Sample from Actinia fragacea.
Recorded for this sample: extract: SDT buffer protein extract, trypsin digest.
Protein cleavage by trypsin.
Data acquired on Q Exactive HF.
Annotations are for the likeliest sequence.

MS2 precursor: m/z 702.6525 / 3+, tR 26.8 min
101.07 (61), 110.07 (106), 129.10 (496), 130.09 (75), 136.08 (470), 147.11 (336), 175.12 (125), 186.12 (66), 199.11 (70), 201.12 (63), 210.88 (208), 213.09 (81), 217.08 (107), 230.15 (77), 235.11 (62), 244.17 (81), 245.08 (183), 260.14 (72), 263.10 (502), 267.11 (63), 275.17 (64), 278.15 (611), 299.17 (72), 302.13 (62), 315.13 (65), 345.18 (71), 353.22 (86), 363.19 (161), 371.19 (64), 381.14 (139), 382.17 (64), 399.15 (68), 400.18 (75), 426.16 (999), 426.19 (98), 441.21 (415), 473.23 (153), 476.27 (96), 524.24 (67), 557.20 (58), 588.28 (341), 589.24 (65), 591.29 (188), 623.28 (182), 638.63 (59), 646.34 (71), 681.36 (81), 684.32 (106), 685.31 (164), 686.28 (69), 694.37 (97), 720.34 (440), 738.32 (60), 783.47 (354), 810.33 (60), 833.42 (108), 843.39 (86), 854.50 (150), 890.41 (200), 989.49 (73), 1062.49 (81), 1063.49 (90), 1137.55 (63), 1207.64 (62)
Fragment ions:
147.11 y1
363.19 y3
476.27 y4
591.29 y5
720.34 y6
833.42 y7
1062.49 y9
230.15 b2
345.18 b3
473.23 b5
685.31 b7
843.39 b9
129.10 y1-H2O
130.09 y1-NH3
623.28 y11-H2O^2+
1063.49 y9 isotope
Rank 1: TKDGAPDTGSNDNIEDLSEK (confidence 0.99)
Mods: none
Elemental formula: C84H136N24O39
Matched intensity: 28%
Backbone bonds with an ion: 12 of 19
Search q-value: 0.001